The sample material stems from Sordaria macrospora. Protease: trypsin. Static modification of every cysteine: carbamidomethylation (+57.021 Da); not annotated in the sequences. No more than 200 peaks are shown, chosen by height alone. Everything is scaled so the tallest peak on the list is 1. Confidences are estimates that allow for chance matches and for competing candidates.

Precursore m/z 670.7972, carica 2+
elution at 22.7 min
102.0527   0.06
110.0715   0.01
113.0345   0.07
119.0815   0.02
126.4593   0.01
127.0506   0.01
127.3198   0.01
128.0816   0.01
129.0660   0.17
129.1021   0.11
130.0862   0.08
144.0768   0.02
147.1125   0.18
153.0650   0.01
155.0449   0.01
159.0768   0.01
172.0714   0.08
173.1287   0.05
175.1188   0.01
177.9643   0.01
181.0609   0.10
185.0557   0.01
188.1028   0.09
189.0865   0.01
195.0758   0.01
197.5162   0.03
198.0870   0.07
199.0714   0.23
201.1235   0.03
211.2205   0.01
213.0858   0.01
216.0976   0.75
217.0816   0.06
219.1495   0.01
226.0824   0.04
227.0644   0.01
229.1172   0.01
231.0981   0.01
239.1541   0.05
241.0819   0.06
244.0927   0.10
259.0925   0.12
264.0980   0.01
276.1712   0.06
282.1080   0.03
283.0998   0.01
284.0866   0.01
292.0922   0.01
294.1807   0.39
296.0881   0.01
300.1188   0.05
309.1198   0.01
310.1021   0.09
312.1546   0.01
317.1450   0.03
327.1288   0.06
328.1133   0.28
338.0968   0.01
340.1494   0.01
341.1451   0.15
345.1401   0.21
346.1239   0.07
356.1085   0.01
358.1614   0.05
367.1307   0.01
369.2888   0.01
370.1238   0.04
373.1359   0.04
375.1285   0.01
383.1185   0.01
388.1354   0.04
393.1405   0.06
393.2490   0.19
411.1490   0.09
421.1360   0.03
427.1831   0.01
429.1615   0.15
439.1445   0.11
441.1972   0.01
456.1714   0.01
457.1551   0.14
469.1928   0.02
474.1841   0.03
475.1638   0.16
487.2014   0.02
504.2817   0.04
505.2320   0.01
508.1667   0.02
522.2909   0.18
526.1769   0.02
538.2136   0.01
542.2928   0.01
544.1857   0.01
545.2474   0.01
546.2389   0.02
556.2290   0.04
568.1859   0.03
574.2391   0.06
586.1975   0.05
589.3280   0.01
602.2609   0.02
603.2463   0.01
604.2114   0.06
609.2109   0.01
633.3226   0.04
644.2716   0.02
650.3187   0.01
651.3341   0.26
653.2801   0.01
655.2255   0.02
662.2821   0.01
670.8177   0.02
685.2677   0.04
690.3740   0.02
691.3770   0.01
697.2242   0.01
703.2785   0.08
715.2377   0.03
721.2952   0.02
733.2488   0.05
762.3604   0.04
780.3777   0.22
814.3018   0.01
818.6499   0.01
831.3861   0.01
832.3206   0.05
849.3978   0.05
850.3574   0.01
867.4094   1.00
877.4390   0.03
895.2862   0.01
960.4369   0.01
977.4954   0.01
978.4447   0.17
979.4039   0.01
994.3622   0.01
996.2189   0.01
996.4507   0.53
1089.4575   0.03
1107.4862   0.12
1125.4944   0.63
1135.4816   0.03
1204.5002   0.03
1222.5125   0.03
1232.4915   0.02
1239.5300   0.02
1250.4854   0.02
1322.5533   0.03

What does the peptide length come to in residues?
11 residues.

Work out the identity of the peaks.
[(147.1125, "y1"), (294.1807, "y2"), (393.2490, "y3"), (522.2909, "y4"), (651.3341, "y5"), (780.3777, "y6"), (867.4094, "y7"), (996.4507, "y8"), (1125.4944, "y9"), (1239.5300, "y10"), (216.0976, "b2"), (345.1401, "b3"), (474.1841, "b4"), (129.1021, "y1-18"), (130.0862, "y1-17"), (276.1712, "y2-18"), (504.2817, "y4-18"), (633.3226, "y5-18"), (762.3604, "y6-18"), (849.3978, "y7-18"), (978.4447, "y8-18"), (1107.4862, "y9-18"), (1222.5125, "y10-17"), (198.0870, "b2-18"), (199.0714, "b2-17"), (327.1288, "b3-18"), (328.1133, "b3-17"), (456.1714, "b4-18"), (457.1551, "b4-17"), (544.1857, "b5-17"), (188.1028, "a2"), (317.1450, "a3"), (662.2821, "precursor-17^2"), (189.0865, "int ES-28"), (201.1235, "int Q[Deamidated]V-28"), (217.0816, "int ES"), (226.0824, "int NE-18"), (229.1172, "int Q[Deamidated]V"), (231.0981, "int EE-28"), (241.0819, "int EE-18"), (244.0927, "int NE"), (259.0925, "int EE"), (340.1494, "int EQ[Deamidated]V-18"), (346.1239, "int EES"), (358.1614, "int EQ[Deamidated]V"), (370.1238, "int EEQ[Deamidated]-18"), (373.1359, "int NEE"), (388.1354, "int EEQ[Deamidated]"), (475.1638, "int EESE"), (487.2014, "int EEQ[Deamidated]V"), (505.2320, "int EQ[Deamidated]VF")]

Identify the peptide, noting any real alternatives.
TNEESEEQ[Deamidated]VFK (99%)

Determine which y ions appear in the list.
y1, y2, y3, y4, y5, y6, y7, y8, y9 and y10.